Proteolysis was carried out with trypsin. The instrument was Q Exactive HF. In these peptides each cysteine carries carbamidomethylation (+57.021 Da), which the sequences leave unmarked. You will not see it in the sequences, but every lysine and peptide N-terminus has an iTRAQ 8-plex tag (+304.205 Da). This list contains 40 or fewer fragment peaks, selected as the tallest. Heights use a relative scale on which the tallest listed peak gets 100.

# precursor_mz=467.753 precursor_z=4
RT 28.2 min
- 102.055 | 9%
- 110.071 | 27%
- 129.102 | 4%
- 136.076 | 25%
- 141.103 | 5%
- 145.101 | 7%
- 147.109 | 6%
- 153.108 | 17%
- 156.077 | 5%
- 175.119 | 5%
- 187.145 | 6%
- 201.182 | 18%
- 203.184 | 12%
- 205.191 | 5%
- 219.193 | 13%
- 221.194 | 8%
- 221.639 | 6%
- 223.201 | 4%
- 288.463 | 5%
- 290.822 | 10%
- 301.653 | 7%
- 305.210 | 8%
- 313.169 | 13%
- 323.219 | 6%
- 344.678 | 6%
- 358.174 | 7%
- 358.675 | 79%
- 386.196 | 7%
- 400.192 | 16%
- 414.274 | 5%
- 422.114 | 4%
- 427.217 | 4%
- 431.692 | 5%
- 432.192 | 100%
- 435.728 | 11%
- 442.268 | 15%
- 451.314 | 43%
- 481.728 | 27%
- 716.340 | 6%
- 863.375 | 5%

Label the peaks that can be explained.
- y1, 451.314
- b1, 442.268
- b1^2, 221.639
- b2^2, 301.653
- b3, 716.340
- b3^2, 358.675
- b4, 863.375
- b4^2, 432.192
- b5^2, 481.728
- a1, 414.274
- int. CNM(+15.99), 422.114
- immonium E, 102.055
- immonium H, 110.071
- intact tag, 305.210

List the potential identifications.
HCNM(+15.99)VLENVK, 99%

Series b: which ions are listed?
b1, b2, b3, b4 and b5.

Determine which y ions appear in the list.
y1.

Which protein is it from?
Small nuclear ribonucleoprotein Sm D2 (SNRPD2, A0A8C2S1J6), residues 168 to 177.

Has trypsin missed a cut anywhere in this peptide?
Zero missed sites.